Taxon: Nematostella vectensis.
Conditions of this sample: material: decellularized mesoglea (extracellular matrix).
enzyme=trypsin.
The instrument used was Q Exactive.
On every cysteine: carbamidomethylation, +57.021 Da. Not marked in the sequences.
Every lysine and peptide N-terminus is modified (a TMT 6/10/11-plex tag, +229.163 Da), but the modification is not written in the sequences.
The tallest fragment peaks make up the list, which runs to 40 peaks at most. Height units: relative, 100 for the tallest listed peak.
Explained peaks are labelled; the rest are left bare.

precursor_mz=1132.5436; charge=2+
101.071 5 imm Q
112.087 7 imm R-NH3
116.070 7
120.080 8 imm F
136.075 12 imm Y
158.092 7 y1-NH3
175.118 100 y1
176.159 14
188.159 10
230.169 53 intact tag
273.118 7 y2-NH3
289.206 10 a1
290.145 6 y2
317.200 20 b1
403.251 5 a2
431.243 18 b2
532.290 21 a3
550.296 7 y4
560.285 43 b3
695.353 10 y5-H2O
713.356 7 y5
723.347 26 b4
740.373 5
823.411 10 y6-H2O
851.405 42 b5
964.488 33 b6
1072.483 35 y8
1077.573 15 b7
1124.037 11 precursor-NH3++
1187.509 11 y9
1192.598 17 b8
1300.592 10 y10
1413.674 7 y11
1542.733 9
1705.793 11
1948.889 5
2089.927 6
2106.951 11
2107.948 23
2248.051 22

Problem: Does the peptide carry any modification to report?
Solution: No, none.

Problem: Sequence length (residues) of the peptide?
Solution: The peptide has 16 residues.

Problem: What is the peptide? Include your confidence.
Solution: SNEYQLIDCAQYFLDR, 0.99